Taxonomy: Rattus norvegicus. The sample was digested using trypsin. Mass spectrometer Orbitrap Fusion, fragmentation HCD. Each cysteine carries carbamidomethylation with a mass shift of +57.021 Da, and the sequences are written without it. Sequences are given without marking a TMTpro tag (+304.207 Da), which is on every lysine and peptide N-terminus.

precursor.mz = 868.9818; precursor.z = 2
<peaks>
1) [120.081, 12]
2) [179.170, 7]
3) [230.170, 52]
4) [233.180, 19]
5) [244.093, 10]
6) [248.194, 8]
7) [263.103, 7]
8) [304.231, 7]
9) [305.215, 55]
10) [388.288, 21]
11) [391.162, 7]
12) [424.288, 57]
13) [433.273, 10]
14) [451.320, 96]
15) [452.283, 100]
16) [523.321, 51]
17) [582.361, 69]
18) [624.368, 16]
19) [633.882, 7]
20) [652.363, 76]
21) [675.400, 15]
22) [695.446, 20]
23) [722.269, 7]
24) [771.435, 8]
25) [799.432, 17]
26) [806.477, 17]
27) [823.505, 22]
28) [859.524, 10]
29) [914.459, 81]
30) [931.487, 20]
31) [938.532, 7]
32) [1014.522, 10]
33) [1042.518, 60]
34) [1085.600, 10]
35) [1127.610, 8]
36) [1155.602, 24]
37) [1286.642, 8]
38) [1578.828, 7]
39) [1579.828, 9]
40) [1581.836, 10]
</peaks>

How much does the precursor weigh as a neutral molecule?
1735.949 Da. Working: subtract the proton mass 1.00728 from the m/z, then multiply by 2.

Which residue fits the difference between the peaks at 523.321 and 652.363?
Subtraction gives 129.042, which matches the residue mass of glutamate (E) (129.043).

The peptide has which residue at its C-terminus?
Lysine, written K.

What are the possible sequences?
FAEFDQIMK
ID confidence: very strong
Also possible: nothing close

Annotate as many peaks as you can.
120.081 -> F immonium, 244.093 -> internal DQ, 263.103 -> internal FD, 305.215 -> whole tag, 391.162 -> internal FDQ, 424.288 -> a1, 451.320 -> y1, 452.283 -> b1, 523.321 -> b2, 582.361 -> y2, 624.368 -> a3, 652.363 -> b3, 695.446 -> y3, 771.435 -> a4, 799.432 -> b4, 806.477 -> y4-NH3, 823.505 -> y4, 914.459 -> b5, 938.532 -> y5, 1014.522 -> a6, 1042.518 -> b6, 1085.600 -> y6, 1127.610 -> a7, 1155.602 -> b7, 1286.642 -> b8

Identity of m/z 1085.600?
The ion at m/z 1085.600 is y6, corresponding to the last 6 residues (FDQIMK), charge 1+.

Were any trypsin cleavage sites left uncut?
No.

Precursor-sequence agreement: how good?
Referenced to the computed m/z of 868.9805, the error is +1.5 ppm.